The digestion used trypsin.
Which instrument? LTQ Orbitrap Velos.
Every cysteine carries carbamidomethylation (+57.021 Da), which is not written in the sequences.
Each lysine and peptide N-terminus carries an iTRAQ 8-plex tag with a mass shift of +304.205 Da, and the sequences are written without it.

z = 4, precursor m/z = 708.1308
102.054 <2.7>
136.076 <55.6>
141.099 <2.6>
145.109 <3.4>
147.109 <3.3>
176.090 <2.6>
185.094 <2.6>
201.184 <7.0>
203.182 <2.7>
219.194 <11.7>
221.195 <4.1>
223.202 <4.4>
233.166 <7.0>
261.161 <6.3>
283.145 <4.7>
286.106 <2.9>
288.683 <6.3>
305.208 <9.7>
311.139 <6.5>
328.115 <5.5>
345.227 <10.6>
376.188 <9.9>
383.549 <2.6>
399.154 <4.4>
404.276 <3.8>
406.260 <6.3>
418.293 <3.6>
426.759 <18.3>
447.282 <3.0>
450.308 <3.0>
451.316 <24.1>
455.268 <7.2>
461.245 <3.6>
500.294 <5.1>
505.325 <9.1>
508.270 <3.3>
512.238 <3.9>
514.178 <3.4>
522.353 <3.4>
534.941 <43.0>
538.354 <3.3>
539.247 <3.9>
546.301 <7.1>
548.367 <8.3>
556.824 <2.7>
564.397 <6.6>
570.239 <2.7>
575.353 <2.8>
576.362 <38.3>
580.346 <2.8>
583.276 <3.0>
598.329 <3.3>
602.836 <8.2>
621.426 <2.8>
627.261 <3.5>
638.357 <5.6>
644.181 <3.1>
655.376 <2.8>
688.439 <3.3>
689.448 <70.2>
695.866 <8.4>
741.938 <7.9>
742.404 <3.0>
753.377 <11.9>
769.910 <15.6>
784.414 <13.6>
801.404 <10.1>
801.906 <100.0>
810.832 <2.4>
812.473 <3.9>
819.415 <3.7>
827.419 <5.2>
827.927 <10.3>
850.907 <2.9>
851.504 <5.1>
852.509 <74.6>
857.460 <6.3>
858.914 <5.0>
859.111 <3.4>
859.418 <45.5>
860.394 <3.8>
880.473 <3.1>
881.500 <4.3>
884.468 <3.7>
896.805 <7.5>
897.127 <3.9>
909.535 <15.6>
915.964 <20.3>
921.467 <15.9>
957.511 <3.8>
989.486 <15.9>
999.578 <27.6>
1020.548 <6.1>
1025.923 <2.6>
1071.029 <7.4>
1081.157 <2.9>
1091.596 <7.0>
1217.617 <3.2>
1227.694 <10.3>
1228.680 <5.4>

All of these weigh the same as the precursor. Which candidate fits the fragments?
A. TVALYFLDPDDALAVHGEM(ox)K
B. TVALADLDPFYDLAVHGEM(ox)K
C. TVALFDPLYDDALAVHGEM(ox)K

Option A. Matches (b and y ions) = 24 for A, 13 for B and 16 for C.

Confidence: 99%
Fragment annotation: immonium E at 102.054, immonium Y at 136.076, int(FL-CO) at 233.166, int(FL) at 261.161, int(YF-CO) at 283.145, int(YF) at 311.139, int(DPD) at 328.115, int(FLD) at 376.188, b1 at 406.260, y1 at 451.316, y5(2+) at 461.245, b2 at 505.325, y12(3+) at 534.941, int(YFLD) at 539.247, y7(2+) at 546.301, a3 at 548.367, b3 at 576.362, y8(2+) at 602.836, y9(2+) at 638.357, b4 at 689.448, y10(2+) at 695.866, y11(2+) at 753.377, y12-CH4SO(2+) at 769.910, y4 at 784.414, y12(2+) at 801.906, y13-CH4SO(2+) at 827.419, y13-NH3(2+) at 850.907, b5 at 852.509, y13(2+) at 859.418, y14(2+) at 915.964, y5 at 921.467, y15(2+) at 989.486, b6 at 999.578, y6 at 1020.548, y16(2+) at 1071.029, y7 at 1091.596, b8 at 1227.694